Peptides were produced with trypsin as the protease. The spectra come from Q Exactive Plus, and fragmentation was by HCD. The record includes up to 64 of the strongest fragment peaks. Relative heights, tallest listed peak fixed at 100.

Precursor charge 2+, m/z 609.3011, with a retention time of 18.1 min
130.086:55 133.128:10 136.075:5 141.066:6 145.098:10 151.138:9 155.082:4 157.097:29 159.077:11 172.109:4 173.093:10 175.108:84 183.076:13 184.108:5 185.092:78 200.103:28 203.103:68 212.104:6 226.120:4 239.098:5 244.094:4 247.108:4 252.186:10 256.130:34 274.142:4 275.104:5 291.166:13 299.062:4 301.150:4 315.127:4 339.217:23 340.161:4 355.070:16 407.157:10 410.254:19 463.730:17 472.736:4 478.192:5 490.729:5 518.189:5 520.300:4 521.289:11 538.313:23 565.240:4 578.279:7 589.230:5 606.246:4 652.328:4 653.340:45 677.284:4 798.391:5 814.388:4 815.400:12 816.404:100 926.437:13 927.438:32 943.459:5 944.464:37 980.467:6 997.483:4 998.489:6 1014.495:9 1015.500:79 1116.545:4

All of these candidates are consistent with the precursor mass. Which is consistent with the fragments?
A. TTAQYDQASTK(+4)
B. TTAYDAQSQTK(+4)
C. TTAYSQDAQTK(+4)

A
Per candidate, the matched b and y ions number 13 for A, 8 for B and 8 for C.

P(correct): 0.99
Assignments:
151.138: y1
252.186: y2
339.217: y3
410.254: y4
538.313: y5
653.340: y6
816.404: y7
944.464: y8
472.736: y8++
1015.500: y9
1116.545: y10
203.103: b2
274.142: b3
133.128: y1-H2O
520.300: y5-H2O
521.289: y5-NH3
798.391: y7-H2O
927.438: y8-NH3
463.730: y8-H2O++
997.483: y9-H2O
185.092: b2-H2O
256.130: b3-H2O
175.108: a2
141.066: internal-AS-H2O
145.098: internal-TA-CO
155.082: internal-TA-H2O
159.077: internal-AS
172.109: internal-AQ-CO
173.093: internal-TA
200.103: internal-AQ
244.094: internal-DQ
301.150: internal-TAQ
407.157: internal-QYD
478.192: internal-AQYD
136.075: imm Y